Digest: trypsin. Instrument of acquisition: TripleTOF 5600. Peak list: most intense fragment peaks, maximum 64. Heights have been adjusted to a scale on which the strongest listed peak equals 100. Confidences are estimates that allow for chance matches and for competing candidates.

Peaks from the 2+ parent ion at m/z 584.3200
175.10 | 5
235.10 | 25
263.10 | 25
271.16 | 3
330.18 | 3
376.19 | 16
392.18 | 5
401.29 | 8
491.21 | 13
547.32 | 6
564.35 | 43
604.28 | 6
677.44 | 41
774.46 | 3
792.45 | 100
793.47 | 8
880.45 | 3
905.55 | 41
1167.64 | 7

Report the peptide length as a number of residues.
The peptide has 9 residues.

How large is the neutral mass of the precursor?
It comes to 1166.625 Da, via (m/z − 1.00728) × 2.

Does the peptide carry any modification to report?
Nope.

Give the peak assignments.
m/z 235.10: a2
m/z 263.10: b2
m/z 392.18: DIY internal
m/z 401.29: y3
m/z 491.21: b4
m/z 547.32: y4-NH3
m/z 564.35: y4
m/z 677.44: y5
m/z 774.46: y6-H2O
m/z 792.45: y6
m/z 880.45: b7
m/z 905.55: y7
m/z 1167.64: precursor

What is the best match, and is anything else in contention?
DFIDIYLLR
Reliability: high

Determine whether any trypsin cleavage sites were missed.
None present.

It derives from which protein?
Cytochrome P450 2B10 (Cyp2b10, P12791), residues 263 to 271.

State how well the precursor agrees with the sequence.
Calculation gives m/z 584.3241, hence an error of -6.9 ppm.

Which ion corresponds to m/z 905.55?
Ion: y7. m/z: 905.55. Corresponds to the last 7 residues (IDIYLLR), charge 1+.